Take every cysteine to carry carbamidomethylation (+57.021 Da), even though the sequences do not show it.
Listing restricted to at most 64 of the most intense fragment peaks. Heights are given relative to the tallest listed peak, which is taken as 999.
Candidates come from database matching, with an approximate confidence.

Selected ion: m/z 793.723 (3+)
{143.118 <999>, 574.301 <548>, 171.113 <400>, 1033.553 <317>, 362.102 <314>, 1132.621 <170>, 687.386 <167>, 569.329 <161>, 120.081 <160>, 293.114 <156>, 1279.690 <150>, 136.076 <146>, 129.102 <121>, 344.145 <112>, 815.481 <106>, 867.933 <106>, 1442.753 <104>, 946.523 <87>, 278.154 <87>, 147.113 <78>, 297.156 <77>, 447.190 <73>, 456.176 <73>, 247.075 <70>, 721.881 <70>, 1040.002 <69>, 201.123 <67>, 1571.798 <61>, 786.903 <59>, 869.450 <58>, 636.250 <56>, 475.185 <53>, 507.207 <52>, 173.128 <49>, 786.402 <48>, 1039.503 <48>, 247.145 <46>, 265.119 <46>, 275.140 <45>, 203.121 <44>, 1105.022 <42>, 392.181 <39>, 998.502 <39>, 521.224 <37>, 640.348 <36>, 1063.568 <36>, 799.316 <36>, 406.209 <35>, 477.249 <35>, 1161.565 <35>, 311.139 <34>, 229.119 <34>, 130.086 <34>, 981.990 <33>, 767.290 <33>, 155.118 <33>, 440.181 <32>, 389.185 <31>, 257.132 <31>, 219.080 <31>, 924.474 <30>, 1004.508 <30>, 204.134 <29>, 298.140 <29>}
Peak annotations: 147.113 is y1 +K, 278.154 is y2 +M, 406.209 is y3 +Q, 477.249 is y4 +A, 574.301 is y5 +P, 687.386 is y6 +L, 815.481 is y7 +K, 946.523 is y8 +M, 1033.553 is y9 +S, 1132.621 is y10 +V, 1279.690 is y11 +F, 640.348 is y11++, 1442.753 is y12 +Y, 721.881 is y12++, 1571.798 is y13 +E, 786.402 is y13++, 867.933 is y14++ +Y, 924.474 is y15++ +L, 981.990 is y16++ +D, 1039.503 is y17++ +D, 1105.022 is y18++ +M, 171.113 is b2 +AV, 129.102 is y1-H2O, 130.086 is y1-NH3, 389.185 is y3-NH3, 143.118 is a2, 201.123 is int(DL-CO), 219.080 is int(SM), 229.119 is int(DL), 247.075 is int(MD), 247.145 is int(FV), 265.119 is int(YE-CO), 293.114 is int(YE), 297.156 is int(PAQ), 311.139 is int(YF), 344.145 is int(DDL), 362.102 is int(MDD), 392.181 is int(DLY), 440.181 is int(EYF), 456.176 is int(YEY), 475.185 is int(MDDL), 507.207 is int(DDLY), 521.224 is int(DLYE), 120.081 is imm. F, 136.076 is imm. Y, 786.903 is y13++ isotope, 1040.002 is y17++ isotope
Best hit: AVMDDLYEYFVSMKLPAQMK
How sure: 99%
Modified residues: none; Molecular formula: C108H167N23O31S3; Explained intensity: 87%; Backbone bonds with an ion: 18 of 19; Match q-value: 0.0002

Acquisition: For digestion, trypsin was used. Precursors were fragmented using HCD; instrument: Orbitrap Exploris 480.